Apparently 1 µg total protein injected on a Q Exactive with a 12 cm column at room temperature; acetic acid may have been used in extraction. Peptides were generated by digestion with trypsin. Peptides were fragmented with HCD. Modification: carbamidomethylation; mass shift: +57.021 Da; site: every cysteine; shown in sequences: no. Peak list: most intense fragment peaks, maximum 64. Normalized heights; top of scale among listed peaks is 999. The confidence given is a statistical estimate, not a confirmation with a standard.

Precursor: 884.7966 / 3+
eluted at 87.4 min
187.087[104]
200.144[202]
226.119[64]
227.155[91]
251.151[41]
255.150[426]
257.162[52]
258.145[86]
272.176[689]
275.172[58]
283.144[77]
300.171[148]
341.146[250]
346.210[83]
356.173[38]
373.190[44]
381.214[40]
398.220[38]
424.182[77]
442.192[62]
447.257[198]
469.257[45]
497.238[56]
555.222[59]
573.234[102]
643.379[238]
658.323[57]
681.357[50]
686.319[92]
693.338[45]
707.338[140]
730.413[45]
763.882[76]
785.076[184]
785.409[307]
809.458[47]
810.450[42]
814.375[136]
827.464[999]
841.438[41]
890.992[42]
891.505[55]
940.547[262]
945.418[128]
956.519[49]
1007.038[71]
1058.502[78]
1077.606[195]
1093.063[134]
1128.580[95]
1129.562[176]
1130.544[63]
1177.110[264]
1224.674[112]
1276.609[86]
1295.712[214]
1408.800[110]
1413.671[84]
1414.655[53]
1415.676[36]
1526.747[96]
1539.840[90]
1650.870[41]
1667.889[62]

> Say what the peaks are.
y_2 at 275.172, y_3 at 346.210, y_4 at 447.257, y_6 at 643.379, y_7 at 730.413, y_8 at 827.464, y_9 at 940.547, y_10 at 1077.606, y_11 at 1224.674, y_12 at 1295.712, y_13 at 1408.800, y_14 at 1539.840, y_15 at 1667.889, y_16++ at 890.992, y_17++ at 956.519, y_18++ at 1007.038, y_20++ at 1093.063, y_21++ at 1128.580, y_22++ at 1177.110, y_22+++ at 785.076, b_2 at 300.171, y_2-H2O at 257.162, y_2-NH3 at 258.145, y_8-H2O at 809.458, y_15-NH3 at 1650.870, a_2 at 272.176, internal-PAG at 226.119, internal-HL at 251.151, internal-PAGD at 341.146, internal-AFH at 356.173, internal-MLQ at 373.190, internal-PSPV at 381.214, internal-FHL at 398.220, internal-PAGDT at 442.192, internal-IAFH at 469.257, internal-PAGDTM at 573.234, y_22+++ isotope at 785.409

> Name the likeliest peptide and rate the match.
WLPAGDTMLQMIAFHLPSPVTAQK
Estimated confidence: 99%